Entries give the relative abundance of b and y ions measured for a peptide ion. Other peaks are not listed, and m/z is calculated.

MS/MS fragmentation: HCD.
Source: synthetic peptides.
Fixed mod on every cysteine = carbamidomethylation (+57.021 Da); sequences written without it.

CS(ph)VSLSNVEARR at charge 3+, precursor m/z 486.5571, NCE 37
1. 175.119 : 21 y1
2. 201.632 : 5 y3++
3. 315.688 : 3 y5++
4. 328.036 : 2 b2
5. 372.709 : 4 y6++
6. 402.257 : 6 y3
7. 416.225 : 28 y7++
8. 472.767 : 23 y8++
9. 516.283 : 100 y9++
10. 531.300 : 4 y4
11. 565.817 : 13 y10++
12. 630.368 : 2 y5
13. 649.317 : 1 y11++
14. 744.411 : 2 y6
15. 831.443 : 5 y7

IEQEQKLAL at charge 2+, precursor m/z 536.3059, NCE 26
1. 132.102 : 45 y1
2. 203.139 : 54 y2
3. 243.134 : 100 b2
4. 316.223 : 4 y3
5. 371.193 : 23 b3
6. 378.698 : 12 b6++
7. 415.243 : 43 y7++
8. 435.240 : 22 b7++
9. 444.318 : 22 y4
10. 470.759 : 31 b8++
11. 479.764 : 12 y8++
12. 500.235 : 10 b4
13. 572.377 : 24 y5
14. 628.294 : 14 b5
15. 701.419 : 37 y6
16. 756.389 : 30 b6
17. 829.478 : 77 y7
18. 869.473 : 46 b7
19. 940.510 : 43 b8
20. 958.520 : 31 y8

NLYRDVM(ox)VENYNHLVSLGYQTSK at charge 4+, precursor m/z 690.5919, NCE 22
1. 228.134 : 26 b2
2. 381.201 : 4 b6++
3. 398.714 : 2 y7++
4. 442.230 : 4 y8++
5. 454.718 : 23 b7++
6. 504.253 : 6 b8++
7. 568.774 : 8 b9++
8. 593.282 : 4 b14+++
9. 617.979 : 4 y16+++
10. 626.314 : 11 y5
11. 655.316 : 4 b16+++
12. 662.326 : 11 b5
13. 666.991 : 8 y17+++
14. 673.857 : 2 y12++
15. 683.336 : 30 y6
16. 700.014 : 2 y18+++
17. 712.018 : 2 b18+++
18. 755.388 : 6 y13++
19. 761.394 : 6 b6
20. 790.390 : 6 y20+++
21. 796.420 : 4 y7
22. 812.410 : 30 y14++
23. 832.878 : 2 b13++
24. 844.744 : 100 y21+++
25. 876.931 : 19 y15++
26. 882.439 : 9 y22+++
27. 883.452 : 17 y8
28. 889.420 : 4 b14++
29. 908.429 : 6 b7
30. 926.465 : 21 y16++
31. 938.954 : 6 b15++
32. 982.470 : 9 b16++
33. 999.983 : 6 y17++
34. 1007.498 : 2 b8

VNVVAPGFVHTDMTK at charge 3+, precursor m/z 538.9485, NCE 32
1. 147.113 : 10 y1
2. 214.119 : 67 b2
3. 248.160 : 5 y2
4. 313.187 : 20 b3
5. 366.671 : 2 y6++
6. 379.201 : 6 y3
7. 416.205 : 2 y7++
8. 489.739 : 4 y8++
9. 494.228 : 3 y4
10. 518.250 : 10 y9++
11. 566.776 : 100 y10++
12. 595.276 : 8 y5
13. 602.295 : 35 y11++
14. 651.829 : 4 y12++
15. 701.363 : 1 y13++
16. 732.334 : 16 y6
17. 831.403 : 8 y7
18. 978.471 : 3 y8
19. 1035.493 : 10 y9
20. 1132.546 : 17 y10
21. 1203.583 : 5 y11

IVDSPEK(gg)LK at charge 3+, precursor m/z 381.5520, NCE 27
1. 147.113 : 15 y1
2. 213.160 : 25 b2
3. 260.197 : 21 y2
4. 328.187 : 9 b3
5. 364.719 : 100 y5++
6. 408.235 : 15 y6++
7. 415.219 : 13 b4
8. 465.748 : 2 y7++
9. 502.335 : 47 y3
10. 512.271 : 3 b5
11. 631.377 : 23 y4
12. 728.430 : 52 y5
13. 815.462 : 20 y6
14. 930.489 : 14 y7

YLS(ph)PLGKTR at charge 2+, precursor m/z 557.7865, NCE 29
1. 175.119 : 27 y1
2. 277.155 : 17 b2
3. 336.214 : 21 y6++
4. 419.713 : 13 y7++
5. 420.207 : 13 b7++
6. 444.153 : 35 b3
7. 461.283 : 35 y4
8. 574.367 : 11 y5
9. 671.420 : 100 y6
10. 838.418 : 18 y7

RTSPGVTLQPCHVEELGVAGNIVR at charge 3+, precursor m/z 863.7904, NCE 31
1. 175.119 : 18 y1
2. 274.187 : 4 y2
3. 345.188 : 5 b3
4. 350.193 : 6 b7++
5. 406.735 : 5 b8++
6. 470.764 : 4 b9++
7. 499.262 : 4 b5
8. 558.336 : 14 y5
9. 598.331 : 19 b6
10. 599.306 : 5 b11++
11. 629.373 : 24 y6
12. 667.835 : 43 b12++
13. 696.883 : 11 y13++
14. 699.378 : 23 b7
15. 717.370 : 25 b13++
16. 728.441 : 9 y7
17. 776.899 : 3 y14++
18. 781.891 : 28 b14++
19. 785.463 : 62 y8
20. 812.462 : 25 b8
21. 825.425 : 29 y15++
22. 846.412 : 41 b15++
23. 889.454 : 4 y16++
24. 898.547 : 32 y9
25. 902.954 : 13 b16++
26. 931.465 : 14 b17++
27. 940.521 : 100 b9
28. 980.999 : 6 b18++
29. 1027.589 : 28 y10
30. 1156.632 : 82 y11
31. 1197.604 : 29 b11
32. 1255.700 : 44 y12
33. 1334.663 : 3 b12
34. 1392.759 : 15 y13
35. 1649.843 : 15 y15

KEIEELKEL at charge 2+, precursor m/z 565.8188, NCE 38
1. 132.102 : 95 y1
2. 258.145 : 40 b2
3. 371.229 : 60 b3
4. 389.239 : 70 y3
5. 500.271 : 30 b4
6. 502.324 : 20 y4
7. 629.314 : 60 b5
8. 742.398 : 100 b6
9. 760.409 : 25 y6
10. 870.493 : 20 b7

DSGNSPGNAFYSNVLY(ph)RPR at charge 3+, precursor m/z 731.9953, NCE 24
1. 203.066 : 5 b2
2. 272.172 : 1 y2
3. 374.131 : 6 b4
4. 461.163 : 16 b5
5. 624.300 : 2 y9++
6. 697.834 : 5 y10++
7. 733.353 : 9 y11++
8. 790.375 : 4 y12++
9. 818.885 : 11 y13++
10. 867.412 : 100 y14++
11. 910.928 : 26 y15++
12. 967.949 : 6 y16++
13. 996.460 : 9 y17++

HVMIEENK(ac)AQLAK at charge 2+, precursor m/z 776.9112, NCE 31
1. 147.113 : 16 y1
2. 218.150 : 13 y2
3. 237.135 : 91 b2
4. 331.234 : 13 y3
5. 368.175 : 22 b3
6. 459.293 : 13 y4
7. 481.259 : 16 b4
8. 512.250 : 34 b8++
9. 530.330 : 11 y5
10. 610.302 : 5 b5
11. 700.435 : 4 y6
12. 814.478 : 12 y7
13. 853.387 : 4 b7
14. 943.521 : 11 y8
15. 1023.493 : 11 b8
16. 1072.563 : 30 y9
17. 1094.530 : 16 b9
18. 1185.647 : 23 y10
19. 1222.589 : 13 b10
20. 1316.688 : 100 y11
21. 1335.673 : 4 b11
22. 1406.710 : 5 b12
23. 1415.756 : 15 y12